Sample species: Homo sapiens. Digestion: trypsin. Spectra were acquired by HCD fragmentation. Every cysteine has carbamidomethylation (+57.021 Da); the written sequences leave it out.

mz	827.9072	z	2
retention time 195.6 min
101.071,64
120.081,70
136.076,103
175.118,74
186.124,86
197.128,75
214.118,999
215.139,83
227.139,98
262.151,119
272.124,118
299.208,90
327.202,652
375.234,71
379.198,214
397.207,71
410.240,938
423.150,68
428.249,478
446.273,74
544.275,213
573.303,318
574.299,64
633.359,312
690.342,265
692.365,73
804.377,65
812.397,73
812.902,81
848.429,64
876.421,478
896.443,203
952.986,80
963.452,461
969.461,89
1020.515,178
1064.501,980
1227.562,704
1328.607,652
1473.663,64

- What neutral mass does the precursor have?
  1653.800 Da, i.e. (m/z − 1.00728) × 2.

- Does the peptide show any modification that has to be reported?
  Yes. Modification(s): carbamylation on the N-terminus.

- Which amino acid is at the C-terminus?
  Arginine, i.e. R.

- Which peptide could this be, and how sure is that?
  [+43.0058]-GLLTYTSWEDALSR (secure)

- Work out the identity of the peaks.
  175.118 [y1], 262.151 [y2], 375.234 [y3], 446.273 [y4], 690.342 [y6], 876.421 [y7], 963.452 [y8], 1064.501 [y9], 1227.562 [y10], 1328.607 [y11], 214.118 [b2], 327.202 [b3], 428.249 [b4], 692.365 [b6], 544.275 [y5-17], 410.240 [b4-18], 573.303 [b5-18], 186.124 [a2], 299.208 [a3], 197.128 [internal LT-18], 215.139 [internal LT], 136.076 [imm. Y]

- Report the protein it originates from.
  NADH-ubiquinone oxidoreductase 75 kDa subunit, mitochondrial (NDUFS1, P28331), residues 312 to 325.